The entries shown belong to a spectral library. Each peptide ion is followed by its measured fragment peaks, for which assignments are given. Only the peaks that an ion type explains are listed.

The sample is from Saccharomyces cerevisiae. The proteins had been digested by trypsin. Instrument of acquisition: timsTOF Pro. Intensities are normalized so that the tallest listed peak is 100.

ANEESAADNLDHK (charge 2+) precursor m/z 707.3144
284.1714 <5> (y2)
315.1259 <2> (b3)
399.1988 <3> (y3)
442.2170 <1> (y8++)
444.1722 <7> (b4)
531.2032 <5> (b5)
550.2515 <3> (y10++)
585.2117 <5> (b6-NH3)
602.2403 <3> (b6)
605.7659 <4> (y11-H2O++)
626.3231 <4> (y5)
671.7924 <2> (y12++)
673.2724 <2> (b7)
698.8041 <5> (parent-NH3++)
699.3041 <5> (parent-NH3++ isotope)
741.3521 <10> (y6)
812.3848 <18> (y7)
883.4251 <11> (y8)
953.4397 <1> (y9-NH3)
970.4591 <14> (y9)
1099.4994 <3> (y10)
1130.4629 <2> (b11)
1228.5415 <11> (y11)
1413.6223 <100> (parent)
ID confidence: confident, 99%

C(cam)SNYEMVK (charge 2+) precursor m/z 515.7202
220.0758 <39> (a2)
248.0743 <100> (b2)
345.0855 <34> (b3-NH3)
494.1834 <23> (int SNYE)
506.7184 <31> (parent-H2O++)
525.1750 <34> (b4)
669.3243 <70> (y5)
783.3619 <30> (y6)
785.2493 <25> (b6)
853.3784 <49> (y7-NH3)
870.3965 <70> (y7)
ID confidence: confident, 99%

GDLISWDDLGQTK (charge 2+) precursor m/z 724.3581
258.1418 <9> (a3)
286.1407 <72> (b3)
287.1345 <11> (int GQT)
371.2288 <35> (a4)
399.2190 <9> (b4)
433.2407 <41> (y4)
468.2397 <7> (b5-H2O)
486.2504 <15> (b5)
546.3232 <14> (y5)
572.7842 <12> (y10-H2O++)
638.3369 <9> (y11++)
661.3470 <13> (y6)
776.3764 <47> (y7)
962.4578 <21> (y8)
1049.4867 <100> (y9)
1162.5635 <12> (y10)
ID confidence: confident, 99%